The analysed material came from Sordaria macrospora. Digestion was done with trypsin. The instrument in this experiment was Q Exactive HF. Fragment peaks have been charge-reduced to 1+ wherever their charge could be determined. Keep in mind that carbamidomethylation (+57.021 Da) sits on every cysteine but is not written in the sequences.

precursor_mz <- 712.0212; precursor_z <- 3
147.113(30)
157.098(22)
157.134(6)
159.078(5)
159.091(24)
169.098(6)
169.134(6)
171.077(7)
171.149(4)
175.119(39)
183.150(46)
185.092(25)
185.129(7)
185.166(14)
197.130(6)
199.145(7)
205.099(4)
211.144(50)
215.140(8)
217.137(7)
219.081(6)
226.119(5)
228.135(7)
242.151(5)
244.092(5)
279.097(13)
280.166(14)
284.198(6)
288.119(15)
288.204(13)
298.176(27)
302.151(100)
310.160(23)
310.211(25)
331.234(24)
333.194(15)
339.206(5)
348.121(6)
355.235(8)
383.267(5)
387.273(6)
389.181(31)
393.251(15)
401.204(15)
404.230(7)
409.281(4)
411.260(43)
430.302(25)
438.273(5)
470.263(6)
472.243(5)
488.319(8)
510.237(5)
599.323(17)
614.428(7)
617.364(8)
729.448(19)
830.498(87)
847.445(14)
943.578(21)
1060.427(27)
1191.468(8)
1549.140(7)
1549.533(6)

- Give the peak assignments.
  147.113	y1+ +K
331.234	y3+ +AL
430.302	y4+ +V
614.428	y6+ +AI
729.448	y7+ +D
830.498	y8+ +T
943.578	y9+ +I
185.092	b2+ +SP
510.237	b5+ +STH
1060.427	b10+
1191.468	b11+ +M
157.098	a2+
284.198	internal-AIV
288.119	internal-TDA
355.235	internal-AIVA
401.204	internal-ITDA

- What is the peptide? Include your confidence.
  SPSTHGSYQDMITDAIVALK, 99%

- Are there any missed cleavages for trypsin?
  No.